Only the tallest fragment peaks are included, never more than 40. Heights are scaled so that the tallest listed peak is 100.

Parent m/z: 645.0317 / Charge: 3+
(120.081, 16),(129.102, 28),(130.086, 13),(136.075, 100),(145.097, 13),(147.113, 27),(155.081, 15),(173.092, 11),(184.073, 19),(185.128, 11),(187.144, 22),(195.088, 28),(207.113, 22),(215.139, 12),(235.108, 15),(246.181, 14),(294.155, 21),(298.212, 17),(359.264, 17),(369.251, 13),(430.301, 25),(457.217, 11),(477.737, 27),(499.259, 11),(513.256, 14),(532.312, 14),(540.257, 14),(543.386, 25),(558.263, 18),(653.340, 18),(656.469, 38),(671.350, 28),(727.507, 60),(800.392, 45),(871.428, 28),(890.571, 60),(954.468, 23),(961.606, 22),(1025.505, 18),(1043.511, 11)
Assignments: {"147.11": "y1 +K", "246.18": "y2 +V", "359.26": "y3 +L", "430.30": "y4 +A", "543.39": "y5 +L", "656.47": "y6 +L", "727.51": "y7 +A", "890.57": "y8 +Y", "961.61": "y9 +A", "195.09": "b2 +GH", "294.16": "b3 +V", "457.22": "b4 +Y", "558.26": "b5 +T", "671.35": "b6 +L", "800.39": "b7 +E", "871.43": "b8 +A", "1043.51": "b10 +TA", "129.10": "y1-H2O", "130.09": "y1-NH3", "540.26": "b5-H2O", "653.34": "b6-H2O", "954.47": "b9-H2O", "477.74": "b9-H2O++", "1025.51": "b10-H2O", "513.26": "b10-H2O++", "145.10": "int(AT-CO)", "155.08": "int(AT-H2O)", "173.09": "int(AT)", "185.13": "int(AL)", "187.14": "int(TL-CO)", "207.11": "int(AY-CO)", "215.14": "int(TL)", "235.11": "int(AY)", "298.21": "int(ALL)", "369.25": "int(ALLA)", "136.08": "imm. Y"}
Sequences that fit:
* GHVYTLEATAYALLALVK (prob. 99%)
Intensity explained: 94%
Bonds covered: 16 of 17
Organism: Dicentrarchus labrax
Measured neutral mass: 1932.073 Da
Residues whose order the peaks leave open: G1-H2

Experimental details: The sample was sourced from Dicentrarchus labrax. Recorded for this sample: material: blood serum. The proteins had been digested by trypsin. The data come from Orbitrap Exploris 480.